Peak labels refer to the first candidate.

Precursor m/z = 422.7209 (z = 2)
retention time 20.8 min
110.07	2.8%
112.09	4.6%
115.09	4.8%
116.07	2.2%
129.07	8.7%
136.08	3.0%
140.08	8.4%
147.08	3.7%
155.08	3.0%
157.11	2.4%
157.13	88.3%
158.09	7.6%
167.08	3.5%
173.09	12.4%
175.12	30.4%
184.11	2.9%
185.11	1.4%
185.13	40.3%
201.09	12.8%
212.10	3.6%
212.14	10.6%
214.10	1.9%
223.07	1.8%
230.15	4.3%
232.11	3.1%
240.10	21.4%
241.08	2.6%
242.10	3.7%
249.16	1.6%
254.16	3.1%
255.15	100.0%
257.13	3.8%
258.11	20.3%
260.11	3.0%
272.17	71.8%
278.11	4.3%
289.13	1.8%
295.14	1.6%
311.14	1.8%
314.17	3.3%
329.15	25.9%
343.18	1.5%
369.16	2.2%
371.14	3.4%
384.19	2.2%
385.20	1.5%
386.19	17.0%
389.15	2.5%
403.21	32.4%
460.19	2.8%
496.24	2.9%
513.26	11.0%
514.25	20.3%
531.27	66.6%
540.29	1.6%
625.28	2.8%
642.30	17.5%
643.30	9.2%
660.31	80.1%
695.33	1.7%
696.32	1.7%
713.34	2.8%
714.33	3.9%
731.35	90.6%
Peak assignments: 175.12 -> y1 +R, 272.17 -> y2 +P, 403.21 -> y3 +M, 531.27 -> y4 +Q, 660.31 -> y5 +E, 731.35 -> y6 +A, 185.13 -> b2 +LA, 314.17 -> b3 +E, 157.11 -> y1-H2O, 158.09 -> y1-NH3, 254.16 -> y2-H2O, 255.15 -> y2-NH3, 385.20 -> y3-H2O, 386.19 -> y3-NH3, 513.26 -> y4-H2O, 514.25 -> y4-NH3, 642.30 -> y5-H2O, 713.34 -> y6-H2O, 714.33 -> y6-NH3, 157.13 -> a2, 173.09 -> int(AE-CO), 201.09 -> int(AE), 232.11 -> int(QM-CO), 240.10 -> int(EQ-H2O), 258.11 -> int(EQ), 260.11 -> int(QM), 311.14 -> int(AEQ-H2O), 329.15 -> int(AEQ), 371.14 -> int(EQM-H2O), 389.15 -> int(EQM), 460.19 -> int(AEQM), 112.09 -> imm R-NH3
Match: LAEQMPR - very high, 99%
Modified residues: none
Mass error: -0.0 ppm
Cleavages seen: 6 of 6
Residues whose order the peaks leave open: none

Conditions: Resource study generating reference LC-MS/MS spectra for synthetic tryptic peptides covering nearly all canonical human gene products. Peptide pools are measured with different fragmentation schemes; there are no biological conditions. Sample conditions: run type: standard. The fragments were produced by HCD. Source: synthetic peptides.